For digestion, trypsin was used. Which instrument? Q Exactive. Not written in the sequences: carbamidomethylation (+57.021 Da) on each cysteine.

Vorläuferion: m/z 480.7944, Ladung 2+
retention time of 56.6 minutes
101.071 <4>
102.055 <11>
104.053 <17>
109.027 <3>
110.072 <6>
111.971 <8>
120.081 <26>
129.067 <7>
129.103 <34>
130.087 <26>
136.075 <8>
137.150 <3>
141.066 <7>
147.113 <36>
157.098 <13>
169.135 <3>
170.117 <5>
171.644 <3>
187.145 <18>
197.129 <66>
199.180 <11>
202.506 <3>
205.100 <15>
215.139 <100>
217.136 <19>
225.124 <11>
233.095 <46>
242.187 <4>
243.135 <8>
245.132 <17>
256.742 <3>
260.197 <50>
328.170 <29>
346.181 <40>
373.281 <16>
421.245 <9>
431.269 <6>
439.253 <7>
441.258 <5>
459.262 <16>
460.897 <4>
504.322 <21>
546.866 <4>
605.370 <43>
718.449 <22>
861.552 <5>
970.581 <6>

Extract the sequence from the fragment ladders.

The precursor ion at m/z 480.7944 carries charge 2+, so its neutral mass is 959.574 Da.

y series, reading in from the C-terminus, initial value water plus a proton (19.018):
y1 147.113: +128.095 = K
y2 260.197: +113.084 = L/I
y3 373.281: +113.084 = L/I
y4 504.322: +131.041 = M
y5 605.370: +101.048 = T
y6 718.449: +113.079 = L/I
Delta (MH+ - last y): 242.13 = a gap consistent with E + L/I, or K + N

Sequence with mass gaps: [242.13 Da]LTMLLK. Mass does not tell L from I, so L stands for either.

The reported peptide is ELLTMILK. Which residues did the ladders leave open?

EL accounts for the 242.13 gap (calc. 242.127).
Its calculated mass is 959.573 Da, and the precursor gives 959.574.

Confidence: 99%
Matched peaks:
* 147.113 = y1
* 260.197 = y2
* 373.281 = y3
* 504.322 = y4
* 605.370 = y5
* 718.449 = y6
* 243.135 = b2
* 129.103 = y1-18
* 130.087 = y1-17
* 242.187 = y2-18
* 225.124 = b2-18
* 439.253 = b4-18
* 102.055 = a1
* 215.139 = a2
* 205.100 = internal-TM-28
* 217.136 = internal-MI-28
* 233.095 = internal-TM
* 245.132 = internal-MI
* 328.170 = internal-LTM-18
* 346.181 = internal-LTM
* 459.262 = internal-LLTM
* 104.053 = imm M